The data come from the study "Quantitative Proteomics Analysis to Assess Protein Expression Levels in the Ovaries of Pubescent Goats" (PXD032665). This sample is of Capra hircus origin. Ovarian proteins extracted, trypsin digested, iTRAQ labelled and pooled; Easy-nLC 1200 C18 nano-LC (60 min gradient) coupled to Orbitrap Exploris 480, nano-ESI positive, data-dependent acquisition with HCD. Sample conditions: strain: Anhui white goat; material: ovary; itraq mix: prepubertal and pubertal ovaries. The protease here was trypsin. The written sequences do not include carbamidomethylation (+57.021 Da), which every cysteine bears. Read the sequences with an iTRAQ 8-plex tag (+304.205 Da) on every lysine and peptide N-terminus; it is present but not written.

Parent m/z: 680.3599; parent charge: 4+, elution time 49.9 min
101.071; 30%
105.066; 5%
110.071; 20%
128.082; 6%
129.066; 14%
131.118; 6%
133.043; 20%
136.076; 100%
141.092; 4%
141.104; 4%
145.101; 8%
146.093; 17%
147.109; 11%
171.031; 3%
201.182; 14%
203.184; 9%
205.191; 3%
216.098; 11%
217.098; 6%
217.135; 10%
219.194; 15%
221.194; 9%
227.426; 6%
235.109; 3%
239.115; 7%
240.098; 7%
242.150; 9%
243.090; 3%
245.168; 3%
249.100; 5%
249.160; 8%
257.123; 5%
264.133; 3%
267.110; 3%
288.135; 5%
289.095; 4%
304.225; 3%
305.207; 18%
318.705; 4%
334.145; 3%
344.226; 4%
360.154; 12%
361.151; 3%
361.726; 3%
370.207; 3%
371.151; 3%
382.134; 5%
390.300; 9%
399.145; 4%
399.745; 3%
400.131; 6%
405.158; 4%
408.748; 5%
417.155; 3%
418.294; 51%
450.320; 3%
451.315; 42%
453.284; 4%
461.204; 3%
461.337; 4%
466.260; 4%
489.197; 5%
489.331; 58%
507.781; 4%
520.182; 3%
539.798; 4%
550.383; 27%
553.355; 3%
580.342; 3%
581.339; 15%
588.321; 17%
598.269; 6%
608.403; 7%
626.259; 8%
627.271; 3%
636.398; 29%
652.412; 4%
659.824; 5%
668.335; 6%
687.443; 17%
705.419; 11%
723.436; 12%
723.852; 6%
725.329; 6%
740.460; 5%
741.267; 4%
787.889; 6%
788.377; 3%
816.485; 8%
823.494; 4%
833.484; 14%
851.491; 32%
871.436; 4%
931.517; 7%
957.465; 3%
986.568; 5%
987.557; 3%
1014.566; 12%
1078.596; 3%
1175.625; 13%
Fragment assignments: 451.315: y1 | 550.383: y2 | 687.443: y3 | 344.226: y3(2+) | 816.485: y4 | 408.748: y4(2+) | 931.517: y5 | 466.260: y5(2+) | 1078.596: y6 | 539.798: y6(2+) | 1175.625: y7 | 588.321: y7(2+) | 668.335: y8(2+) | 418.294: b1 | 489.331: b2 | 636.398: b3 | 723.436: b4 | 851.491: b5 | 1014.566: b6 | 399.745: y4-18(2+) | 659.824: y8-17(2+) | 723.852: y9-17(2+) | 787.889: y10-17(2+) | 705.419: b4-18 | 833.484: b5-18 | 390.300: a1 | 461.337: a2 | 608.403: a3 | 823.494: a5 | 216.098: SQ internal | 217.098: FS-18 internal | 235.109: FS internal | 239.115: EH-28 internal | 242.150: LQ internal | 249.100: EH-18 internal | 257.123: QQ internal | 267.110: EH internal | 289.095: QC internal | 360.154: PFD internal | 370.207: LQQ internal | 382.134: DEH internal | 405.158: CPF internal | 417.155: QQC internal | 489.197: PFDE internal | 520.182: CPFD internal | 626.259: PFDEH internal | 101.071: immonium Q | 110.071: immonium H | 133.043: immonium C(cam) | 136.076: immonium Y
Rank 1: IAFSQYLQQCPFDEHVK
Est. probability: 0.99
Modified residues: only the fixed ones | Theoretical neutral mass: 2717.4097 Da | Matched intensity: 70% | Cleavages seen: 14 of 16 | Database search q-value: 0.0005 | Cleavage: one end was not made by the enzyme | Order taken from the database: L7-Q9